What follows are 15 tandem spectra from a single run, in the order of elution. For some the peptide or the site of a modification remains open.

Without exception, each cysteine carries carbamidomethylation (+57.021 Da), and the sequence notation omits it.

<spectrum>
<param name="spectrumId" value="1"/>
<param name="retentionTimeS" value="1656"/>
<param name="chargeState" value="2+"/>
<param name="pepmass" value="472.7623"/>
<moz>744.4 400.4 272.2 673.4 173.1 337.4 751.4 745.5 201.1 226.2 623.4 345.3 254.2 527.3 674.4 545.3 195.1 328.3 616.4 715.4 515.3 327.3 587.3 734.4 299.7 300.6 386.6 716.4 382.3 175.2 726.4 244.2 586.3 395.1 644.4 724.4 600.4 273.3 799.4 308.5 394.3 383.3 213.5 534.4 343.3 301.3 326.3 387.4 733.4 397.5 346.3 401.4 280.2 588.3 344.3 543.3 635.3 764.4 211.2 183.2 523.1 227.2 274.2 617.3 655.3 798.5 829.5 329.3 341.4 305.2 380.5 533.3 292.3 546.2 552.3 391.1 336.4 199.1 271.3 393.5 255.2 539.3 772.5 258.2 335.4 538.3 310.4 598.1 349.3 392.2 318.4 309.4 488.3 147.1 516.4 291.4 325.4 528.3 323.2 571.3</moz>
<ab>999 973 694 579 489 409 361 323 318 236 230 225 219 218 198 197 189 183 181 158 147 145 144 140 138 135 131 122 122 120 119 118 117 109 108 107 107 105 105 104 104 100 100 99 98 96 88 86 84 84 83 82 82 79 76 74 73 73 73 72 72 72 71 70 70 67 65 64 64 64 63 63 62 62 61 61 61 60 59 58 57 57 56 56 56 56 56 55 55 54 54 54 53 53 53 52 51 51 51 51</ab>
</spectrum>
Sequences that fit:
#1 SLAGTDPRK, probable, 85%
#2 none of these, outside chance, 15%
Molecular formula: C39H69N13O14
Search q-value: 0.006
Protein match: diguanylate cyclase (B9G79_00860, A0A1Z3N416)
Residues the ladder does not order: S1-L2, P7-R8
Ion assignments: 147.1: y1 | 173.1: a2 | 183.2: b2-H2O | 201.1: b2 | 244.2: a3 | 254.2: b3-H2O | 272.2: b3 | 337.4: y6++ | 400.4: y3 | 401.4: y3 isotope | 515.3: y4 | 516.4: y4 isotope | 527.3: b6-H2O | 528.3: b6-H2O isotope | 545.3: b6 | 546.2: b6 isotope | 616.4: y5 | 617.3: y5 isotope | 655.3: y6-H2O | 673.4: y6 | 674.4: y6 isotope | 726.4: y7-H2O | 744.4: y7 | 745.5: y7 isotope | 798.5: b8

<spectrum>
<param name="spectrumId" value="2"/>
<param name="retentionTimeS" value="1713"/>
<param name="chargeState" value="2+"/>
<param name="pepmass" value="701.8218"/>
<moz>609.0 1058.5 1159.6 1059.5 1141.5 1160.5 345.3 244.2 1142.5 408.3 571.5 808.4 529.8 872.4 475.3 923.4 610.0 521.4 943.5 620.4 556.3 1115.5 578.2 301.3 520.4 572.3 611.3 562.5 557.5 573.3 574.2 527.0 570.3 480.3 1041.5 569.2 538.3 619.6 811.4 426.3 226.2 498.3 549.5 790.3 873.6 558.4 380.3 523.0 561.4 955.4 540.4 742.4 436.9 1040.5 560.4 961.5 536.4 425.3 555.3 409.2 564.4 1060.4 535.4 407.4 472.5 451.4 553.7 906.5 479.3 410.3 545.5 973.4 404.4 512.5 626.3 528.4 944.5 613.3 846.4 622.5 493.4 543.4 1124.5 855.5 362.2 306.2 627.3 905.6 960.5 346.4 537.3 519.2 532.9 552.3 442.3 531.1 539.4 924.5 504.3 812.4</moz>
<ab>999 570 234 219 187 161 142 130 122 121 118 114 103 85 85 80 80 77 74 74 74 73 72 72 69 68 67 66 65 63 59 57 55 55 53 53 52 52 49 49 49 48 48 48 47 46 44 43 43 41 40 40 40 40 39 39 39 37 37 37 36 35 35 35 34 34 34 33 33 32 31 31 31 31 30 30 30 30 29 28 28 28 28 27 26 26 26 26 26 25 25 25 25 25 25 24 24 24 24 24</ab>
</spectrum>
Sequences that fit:
#1 GEHRDFSNDTPK, secure, 98%
Molecular formula: C58H87N19O22
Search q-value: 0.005
Residues the ladder does not order: G1-E2, H3-R4, S7-N8, P11-K12
Ion assignments: 226.2: y2-H2O | 244.2: y2 | 306.2: b3-H2O | 345.3: y3 | 442.3: y4-H2O | 480.3: b4 | 529.8: b9++ | 556.3: y5-H2O | 609.0: y10++ | 742.4: b6 | 808.4: y7 | 811.4: b7-H2O | 905.6: y8-H2O | 923.4: y8 | 924.5: y8 isotope | 943.5: b8 | 944.5: b8 isotope | 1040.5: b9-H2O | 1041.5: b9-NH3 | 1058.5: b9 | 1059.5: b9 isotope | 1141.5: b10-H2O | 1159.6: b10 | 1160.5: b10 isotope

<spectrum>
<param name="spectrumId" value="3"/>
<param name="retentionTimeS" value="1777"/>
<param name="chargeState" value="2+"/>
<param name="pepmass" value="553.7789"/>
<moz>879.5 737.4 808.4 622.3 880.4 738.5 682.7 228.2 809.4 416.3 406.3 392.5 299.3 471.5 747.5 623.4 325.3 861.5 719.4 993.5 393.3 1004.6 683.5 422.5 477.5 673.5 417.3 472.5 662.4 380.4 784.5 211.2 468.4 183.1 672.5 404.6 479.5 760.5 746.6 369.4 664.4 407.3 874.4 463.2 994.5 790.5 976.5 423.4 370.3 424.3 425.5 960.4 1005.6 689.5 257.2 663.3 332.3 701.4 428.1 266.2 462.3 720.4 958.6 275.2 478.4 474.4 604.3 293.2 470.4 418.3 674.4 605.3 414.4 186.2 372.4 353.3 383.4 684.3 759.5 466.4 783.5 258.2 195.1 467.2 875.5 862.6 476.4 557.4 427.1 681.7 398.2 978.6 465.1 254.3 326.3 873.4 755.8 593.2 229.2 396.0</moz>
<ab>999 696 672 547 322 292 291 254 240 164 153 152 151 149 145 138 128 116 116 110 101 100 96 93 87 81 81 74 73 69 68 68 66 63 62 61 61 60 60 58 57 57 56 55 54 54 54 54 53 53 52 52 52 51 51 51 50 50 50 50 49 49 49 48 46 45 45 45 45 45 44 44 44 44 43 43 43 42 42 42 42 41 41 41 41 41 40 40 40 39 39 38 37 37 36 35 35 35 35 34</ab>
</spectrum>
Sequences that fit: no peptide assigned

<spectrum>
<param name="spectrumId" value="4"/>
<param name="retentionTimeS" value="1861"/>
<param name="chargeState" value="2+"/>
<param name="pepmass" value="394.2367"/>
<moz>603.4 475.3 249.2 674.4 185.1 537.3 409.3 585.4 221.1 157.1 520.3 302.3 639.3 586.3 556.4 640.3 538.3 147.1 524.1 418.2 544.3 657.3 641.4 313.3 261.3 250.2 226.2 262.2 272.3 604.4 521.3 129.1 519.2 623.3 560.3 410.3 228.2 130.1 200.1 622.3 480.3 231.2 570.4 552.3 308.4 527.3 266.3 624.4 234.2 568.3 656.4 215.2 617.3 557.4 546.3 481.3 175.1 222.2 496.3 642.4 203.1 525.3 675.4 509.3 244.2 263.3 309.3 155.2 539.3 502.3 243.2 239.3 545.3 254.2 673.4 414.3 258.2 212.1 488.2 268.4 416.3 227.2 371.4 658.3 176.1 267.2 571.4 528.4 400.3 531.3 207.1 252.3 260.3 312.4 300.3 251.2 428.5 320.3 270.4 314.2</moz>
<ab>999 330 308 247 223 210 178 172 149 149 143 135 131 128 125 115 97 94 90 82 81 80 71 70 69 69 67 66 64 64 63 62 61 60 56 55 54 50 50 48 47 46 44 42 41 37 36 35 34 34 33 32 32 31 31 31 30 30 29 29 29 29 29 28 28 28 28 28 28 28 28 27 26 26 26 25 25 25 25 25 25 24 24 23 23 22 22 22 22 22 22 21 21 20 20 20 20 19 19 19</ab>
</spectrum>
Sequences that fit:
#1 LAQTLNK, probable, 85%
#2 none of these, outside chance, 15%
Molecular formula: C34H62N10O11
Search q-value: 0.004
Protein match: Phosphoribosylformylglycinamidine cyclo-ligase (purM, Q6MIZ3)
Residues the ladder does not order: none
Ion assignments: 129.1: y1-H2O | 147.1: y1 | 157.1: a2 | 185.1: b2 | 243.2: y2-H2O | 244.2: y2-NH3 | 261.3: y2 | 302.3: y5++ | 313.3: b3 | 414.3: b4 | 475.3: y4 | 509.3: b5-H2O | 527.3: b5 | 585.4: y5-H2O | 603.4: y5 | 604.4: y5 isotope | 656.4: y6-H2O | 657.3: y6-NH3 | 658.3: y6-NH3 isotope | 674.4: y6 | 675.4: y6 isotope

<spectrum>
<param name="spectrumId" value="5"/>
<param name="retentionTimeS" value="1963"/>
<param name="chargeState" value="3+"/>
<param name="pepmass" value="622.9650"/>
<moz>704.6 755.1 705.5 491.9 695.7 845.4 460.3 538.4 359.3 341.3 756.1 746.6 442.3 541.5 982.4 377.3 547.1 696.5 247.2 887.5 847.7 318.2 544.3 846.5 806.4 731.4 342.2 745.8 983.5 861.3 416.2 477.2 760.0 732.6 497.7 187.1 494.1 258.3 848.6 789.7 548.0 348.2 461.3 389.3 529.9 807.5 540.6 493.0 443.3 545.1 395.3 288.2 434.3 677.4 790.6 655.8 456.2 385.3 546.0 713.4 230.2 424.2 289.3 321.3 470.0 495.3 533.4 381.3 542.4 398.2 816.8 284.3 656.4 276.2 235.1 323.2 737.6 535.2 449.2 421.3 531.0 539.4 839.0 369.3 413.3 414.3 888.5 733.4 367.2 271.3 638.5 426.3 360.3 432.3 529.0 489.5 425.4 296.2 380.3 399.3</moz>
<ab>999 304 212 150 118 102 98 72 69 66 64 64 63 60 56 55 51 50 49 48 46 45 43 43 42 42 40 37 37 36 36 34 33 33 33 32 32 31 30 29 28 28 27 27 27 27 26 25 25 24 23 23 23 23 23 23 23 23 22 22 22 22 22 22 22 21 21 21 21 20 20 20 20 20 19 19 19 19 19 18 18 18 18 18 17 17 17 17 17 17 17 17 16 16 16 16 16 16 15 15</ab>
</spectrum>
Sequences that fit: no peptide assigned

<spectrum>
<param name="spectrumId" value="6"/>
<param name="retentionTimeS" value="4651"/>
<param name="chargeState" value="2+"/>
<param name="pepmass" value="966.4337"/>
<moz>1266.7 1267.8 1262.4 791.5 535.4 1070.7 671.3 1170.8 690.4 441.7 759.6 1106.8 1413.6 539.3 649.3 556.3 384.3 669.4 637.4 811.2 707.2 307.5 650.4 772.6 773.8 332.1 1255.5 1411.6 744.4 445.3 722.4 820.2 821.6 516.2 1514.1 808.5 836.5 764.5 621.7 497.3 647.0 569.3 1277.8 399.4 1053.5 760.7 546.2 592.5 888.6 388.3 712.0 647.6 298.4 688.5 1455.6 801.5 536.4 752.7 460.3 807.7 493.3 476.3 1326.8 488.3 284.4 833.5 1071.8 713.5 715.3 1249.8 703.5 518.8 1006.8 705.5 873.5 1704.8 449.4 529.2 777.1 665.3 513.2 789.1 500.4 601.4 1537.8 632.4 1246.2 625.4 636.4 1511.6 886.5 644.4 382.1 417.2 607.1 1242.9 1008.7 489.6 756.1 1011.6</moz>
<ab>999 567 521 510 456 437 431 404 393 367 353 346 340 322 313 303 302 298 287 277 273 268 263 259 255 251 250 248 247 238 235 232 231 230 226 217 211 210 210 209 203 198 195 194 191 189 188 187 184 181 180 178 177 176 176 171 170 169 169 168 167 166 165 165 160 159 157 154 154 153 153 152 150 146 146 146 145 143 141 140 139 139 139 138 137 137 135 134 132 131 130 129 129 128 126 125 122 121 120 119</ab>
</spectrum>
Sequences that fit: unassigned

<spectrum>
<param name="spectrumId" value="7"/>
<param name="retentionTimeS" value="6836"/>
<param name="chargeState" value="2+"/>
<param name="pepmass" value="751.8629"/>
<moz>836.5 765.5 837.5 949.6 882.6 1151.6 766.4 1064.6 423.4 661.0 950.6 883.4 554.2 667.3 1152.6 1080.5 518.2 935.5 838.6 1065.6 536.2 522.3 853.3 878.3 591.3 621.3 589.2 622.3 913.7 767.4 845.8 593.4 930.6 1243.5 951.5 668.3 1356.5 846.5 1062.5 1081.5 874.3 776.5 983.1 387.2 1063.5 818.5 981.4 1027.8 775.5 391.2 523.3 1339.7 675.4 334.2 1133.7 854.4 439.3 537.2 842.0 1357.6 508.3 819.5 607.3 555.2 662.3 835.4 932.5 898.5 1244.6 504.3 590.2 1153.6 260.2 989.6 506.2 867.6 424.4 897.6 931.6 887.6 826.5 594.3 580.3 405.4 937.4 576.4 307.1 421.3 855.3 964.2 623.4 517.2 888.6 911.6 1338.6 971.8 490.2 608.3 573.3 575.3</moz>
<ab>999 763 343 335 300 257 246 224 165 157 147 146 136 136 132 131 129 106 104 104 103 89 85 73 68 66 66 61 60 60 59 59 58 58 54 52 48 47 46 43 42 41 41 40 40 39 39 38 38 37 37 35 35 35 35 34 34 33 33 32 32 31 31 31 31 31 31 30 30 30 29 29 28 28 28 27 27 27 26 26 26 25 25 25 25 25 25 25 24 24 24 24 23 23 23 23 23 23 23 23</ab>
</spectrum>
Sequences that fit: none found

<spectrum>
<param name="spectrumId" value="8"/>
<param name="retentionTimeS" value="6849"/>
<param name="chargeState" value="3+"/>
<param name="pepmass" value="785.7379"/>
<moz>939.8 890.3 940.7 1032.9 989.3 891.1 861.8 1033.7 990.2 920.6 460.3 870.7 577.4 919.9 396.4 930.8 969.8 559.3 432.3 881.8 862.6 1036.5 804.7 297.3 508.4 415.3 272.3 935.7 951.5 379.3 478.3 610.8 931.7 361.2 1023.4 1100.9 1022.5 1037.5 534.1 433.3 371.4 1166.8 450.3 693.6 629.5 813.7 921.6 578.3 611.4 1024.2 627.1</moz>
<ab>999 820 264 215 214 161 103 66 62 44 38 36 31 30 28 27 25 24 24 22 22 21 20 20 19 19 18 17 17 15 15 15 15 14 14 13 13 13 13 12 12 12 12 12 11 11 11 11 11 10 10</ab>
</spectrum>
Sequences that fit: none found

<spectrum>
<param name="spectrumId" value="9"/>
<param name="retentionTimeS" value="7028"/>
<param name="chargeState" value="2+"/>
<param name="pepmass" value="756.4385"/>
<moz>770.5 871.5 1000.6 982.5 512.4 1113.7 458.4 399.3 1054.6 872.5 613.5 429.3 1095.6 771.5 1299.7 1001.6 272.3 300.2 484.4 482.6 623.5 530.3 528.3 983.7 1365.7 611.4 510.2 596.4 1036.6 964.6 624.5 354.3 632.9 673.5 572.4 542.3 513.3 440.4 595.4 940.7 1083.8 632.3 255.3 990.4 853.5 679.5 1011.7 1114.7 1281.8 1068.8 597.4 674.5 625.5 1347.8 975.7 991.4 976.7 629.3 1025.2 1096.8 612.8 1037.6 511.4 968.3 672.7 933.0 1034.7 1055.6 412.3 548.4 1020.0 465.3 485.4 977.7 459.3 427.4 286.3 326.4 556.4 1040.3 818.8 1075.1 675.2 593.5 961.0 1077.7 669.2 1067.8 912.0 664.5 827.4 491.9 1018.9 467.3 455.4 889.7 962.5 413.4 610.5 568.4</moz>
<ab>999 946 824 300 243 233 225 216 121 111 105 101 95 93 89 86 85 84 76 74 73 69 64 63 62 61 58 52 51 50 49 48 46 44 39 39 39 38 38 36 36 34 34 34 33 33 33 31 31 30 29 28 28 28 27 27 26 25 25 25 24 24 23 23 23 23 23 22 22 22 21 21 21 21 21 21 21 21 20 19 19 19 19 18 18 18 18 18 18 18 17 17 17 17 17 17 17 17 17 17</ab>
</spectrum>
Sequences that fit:
#1 LALTIKNADLFHR, outside chance, 35%
#2 IVIVSEENTPAVLK, outside chance, 10%
#3 none of these, uncertain, 55%
Ion assignments (first sequence): 399.3: b4 | 484.4: a5 | 512.4: b5 | 513.3: b5 isotope | 572.4: y4 | 623.5: b6-NH3 | 940.7: b9 | 982.5: y8-H2O | 983.7: y8-H2O isotope | 1000.6: y8 | 1001.6: y8 isotope | 1036.6: b10-NH3 | 1037.6: b10-NH3 isotope | 1095.6: y9-H2O | 1096.8: y9-H2O isotope | 1113.7: y9 | 1114.7: y9 isotope

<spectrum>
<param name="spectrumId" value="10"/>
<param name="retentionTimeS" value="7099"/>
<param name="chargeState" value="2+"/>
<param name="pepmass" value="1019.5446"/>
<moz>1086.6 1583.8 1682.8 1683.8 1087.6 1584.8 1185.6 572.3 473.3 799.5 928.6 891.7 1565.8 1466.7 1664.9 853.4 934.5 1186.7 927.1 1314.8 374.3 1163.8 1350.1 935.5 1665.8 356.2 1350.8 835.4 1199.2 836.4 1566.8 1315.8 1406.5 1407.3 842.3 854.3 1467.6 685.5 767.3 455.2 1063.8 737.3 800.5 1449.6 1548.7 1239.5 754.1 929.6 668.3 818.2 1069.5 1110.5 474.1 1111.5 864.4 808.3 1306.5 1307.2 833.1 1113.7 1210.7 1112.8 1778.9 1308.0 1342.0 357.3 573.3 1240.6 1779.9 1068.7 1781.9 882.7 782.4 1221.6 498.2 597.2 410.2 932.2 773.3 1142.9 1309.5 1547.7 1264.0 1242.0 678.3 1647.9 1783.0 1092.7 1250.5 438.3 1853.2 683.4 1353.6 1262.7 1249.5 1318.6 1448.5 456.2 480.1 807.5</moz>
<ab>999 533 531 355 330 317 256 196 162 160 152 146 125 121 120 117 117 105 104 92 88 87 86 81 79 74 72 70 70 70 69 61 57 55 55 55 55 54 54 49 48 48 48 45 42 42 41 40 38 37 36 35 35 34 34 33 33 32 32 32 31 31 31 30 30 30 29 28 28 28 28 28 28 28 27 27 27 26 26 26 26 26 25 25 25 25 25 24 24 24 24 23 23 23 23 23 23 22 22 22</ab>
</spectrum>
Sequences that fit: no reliable match

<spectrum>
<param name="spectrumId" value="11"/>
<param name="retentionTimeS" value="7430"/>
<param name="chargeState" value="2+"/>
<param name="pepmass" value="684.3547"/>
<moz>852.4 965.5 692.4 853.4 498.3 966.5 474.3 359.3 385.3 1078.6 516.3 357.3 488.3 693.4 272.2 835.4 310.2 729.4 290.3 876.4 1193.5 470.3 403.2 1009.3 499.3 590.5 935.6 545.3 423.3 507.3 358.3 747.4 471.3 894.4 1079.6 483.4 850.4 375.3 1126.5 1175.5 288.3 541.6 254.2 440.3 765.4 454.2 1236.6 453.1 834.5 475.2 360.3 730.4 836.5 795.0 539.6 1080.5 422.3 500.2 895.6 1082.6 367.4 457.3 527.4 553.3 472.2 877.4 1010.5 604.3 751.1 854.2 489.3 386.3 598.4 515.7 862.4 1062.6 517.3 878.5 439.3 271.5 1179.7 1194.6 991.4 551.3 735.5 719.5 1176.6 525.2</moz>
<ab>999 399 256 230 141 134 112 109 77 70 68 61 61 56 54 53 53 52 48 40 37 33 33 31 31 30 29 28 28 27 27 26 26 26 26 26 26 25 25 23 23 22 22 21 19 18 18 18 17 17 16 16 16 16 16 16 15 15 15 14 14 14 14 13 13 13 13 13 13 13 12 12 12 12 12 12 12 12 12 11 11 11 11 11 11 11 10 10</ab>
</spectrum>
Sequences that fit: unidentified

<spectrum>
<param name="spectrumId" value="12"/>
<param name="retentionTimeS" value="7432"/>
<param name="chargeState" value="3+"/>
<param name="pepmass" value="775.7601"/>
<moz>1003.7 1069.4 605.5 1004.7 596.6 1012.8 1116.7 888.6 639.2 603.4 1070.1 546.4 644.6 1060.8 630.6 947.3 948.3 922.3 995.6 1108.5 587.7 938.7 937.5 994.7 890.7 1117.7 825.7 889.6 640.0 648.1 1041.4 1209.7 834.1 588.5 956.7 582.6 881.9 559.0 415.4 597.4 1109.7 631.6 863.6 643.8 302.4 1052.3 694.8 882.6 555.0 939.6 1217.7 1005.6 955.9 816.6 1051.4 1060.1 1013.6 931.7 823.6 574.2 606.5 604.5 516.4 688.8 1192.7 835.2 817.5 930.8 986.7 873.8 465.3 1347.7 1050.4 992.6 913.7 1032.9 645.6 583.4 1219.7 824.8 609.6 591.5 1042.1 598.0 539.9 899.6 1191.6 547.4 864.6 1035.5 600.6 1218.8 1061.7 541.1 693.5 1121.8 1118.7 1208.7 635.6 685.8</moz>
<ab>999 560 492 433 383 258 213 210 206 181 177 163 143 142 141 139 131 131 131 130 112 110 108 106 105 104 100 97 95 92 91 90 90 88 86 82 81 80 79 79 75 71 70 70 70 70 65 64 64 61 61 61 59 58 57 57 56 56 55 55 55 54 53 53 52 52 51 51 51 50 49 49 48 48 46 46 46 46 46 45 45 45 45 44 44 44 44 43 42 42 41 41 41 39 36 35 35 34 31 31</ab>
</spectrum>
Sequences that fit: no confident match

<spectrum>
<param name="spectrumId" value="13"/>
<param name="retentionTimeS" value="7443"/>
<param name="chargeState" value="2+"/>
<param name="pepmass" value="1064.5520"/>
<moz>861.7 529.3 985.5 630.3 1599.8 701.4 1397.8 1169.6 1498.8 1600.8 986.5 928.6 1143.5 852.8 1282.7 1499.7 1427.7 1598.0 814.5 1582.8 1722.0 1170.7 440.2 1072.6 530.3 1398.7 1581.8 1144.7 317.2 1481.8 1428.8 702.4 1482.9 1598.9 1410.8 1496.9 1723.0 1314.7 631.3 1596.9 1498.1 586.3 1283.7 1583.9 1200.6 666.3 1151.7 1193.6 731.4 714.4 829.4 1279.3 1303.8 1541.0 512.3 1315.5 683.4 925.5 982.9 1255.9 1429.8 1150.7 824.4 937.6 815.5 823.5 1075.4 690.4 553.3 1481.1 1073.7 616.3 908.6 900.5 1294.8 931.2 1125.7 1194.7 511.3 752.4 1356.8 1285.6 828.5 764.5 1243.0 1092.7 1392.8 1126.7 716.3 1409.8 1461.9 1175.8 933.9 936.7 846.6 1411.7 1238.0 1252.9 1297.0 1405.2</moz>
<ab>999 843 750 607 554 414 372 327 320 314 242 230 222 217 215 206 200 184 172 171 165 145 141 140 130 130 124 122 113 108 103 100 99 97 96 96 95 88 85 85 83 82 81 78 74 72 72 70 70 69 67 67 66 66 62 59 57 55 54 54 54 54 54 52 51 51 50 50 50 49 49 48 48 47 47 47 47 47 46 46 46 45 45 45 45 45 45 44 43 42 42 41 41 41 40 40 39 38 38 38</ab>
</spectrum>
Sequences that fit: no confident match

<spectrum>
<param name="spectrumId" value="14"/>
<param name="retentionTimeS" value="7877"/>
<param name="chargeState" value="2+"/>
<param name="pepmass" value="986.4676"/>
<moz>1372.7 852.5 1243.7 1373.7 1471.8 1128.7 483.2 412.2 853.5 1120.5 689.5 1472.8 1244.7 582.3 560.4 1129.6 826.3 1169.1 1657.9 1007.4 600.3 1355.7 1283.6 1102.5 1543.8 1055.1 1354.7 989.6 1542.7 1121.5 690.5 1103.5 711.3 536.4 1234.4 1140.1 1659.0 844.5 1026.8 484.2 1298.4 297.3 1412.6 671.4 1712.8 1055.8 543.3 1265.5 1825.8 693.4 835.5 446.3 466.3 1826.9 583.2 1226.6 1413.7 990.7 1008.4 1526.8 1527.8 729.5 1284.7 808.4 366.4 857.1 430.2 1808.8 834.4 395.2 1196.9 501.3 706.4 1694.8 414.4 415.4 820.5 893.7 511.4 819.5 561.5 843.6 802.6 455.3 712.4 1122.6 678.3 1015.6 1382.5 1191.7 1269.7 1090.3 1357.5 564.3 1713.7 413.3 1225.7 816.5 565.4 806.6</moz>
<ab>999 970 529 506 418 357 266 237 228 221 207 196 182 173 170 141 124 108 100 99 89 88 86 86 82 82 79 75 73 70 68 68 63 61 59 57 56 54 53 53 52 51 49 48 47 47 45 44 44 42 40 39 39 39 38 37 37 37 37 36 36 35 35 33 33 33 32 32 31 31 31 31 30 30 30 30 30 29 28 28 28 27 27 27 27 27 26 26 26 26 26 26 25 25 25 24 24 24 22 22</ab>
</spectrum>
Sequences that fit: no peptide assigned

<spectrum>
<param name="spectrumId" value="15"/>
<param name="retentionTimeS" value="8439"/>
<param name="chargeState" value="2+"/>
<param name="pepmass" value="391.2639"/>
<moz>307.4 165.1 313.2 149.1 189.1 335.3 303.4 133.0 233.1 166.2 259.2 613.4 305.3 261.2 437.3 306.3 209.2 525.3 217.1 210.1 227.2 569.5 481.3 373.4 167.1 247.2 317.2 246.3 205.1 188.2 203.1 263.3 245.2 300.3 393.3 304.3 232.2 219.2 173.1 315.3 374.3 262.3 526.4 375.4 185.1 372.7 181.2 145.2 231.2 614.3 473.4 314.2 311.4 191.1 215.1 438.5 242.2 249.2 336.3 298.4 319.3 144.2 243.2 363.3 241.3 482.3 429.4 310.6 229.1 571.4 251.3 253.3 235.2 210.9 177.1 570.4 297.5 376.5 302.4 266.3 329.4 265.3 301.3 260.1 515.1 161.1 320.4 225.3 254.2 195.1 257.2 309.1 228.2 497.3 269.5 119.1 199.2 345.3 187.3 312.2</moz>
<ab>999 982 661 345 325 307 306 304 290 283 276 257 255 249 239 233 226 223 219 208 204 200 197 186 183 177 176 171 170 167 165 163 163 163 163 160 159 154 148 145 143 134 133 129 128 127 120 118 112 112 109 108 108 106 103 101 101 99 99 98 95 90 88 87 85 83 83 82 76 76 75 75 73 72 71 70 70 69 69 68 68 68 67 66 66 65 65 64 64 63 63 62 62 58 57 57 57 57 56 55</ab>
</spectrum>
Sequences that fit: no reliable match

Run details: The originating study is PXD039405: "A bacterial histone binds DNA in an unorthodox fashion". The proteins were cleaved with trypsin. MS2 fragmentation method: CID. The fragment scans are low resolution (about ±0.5 m/z).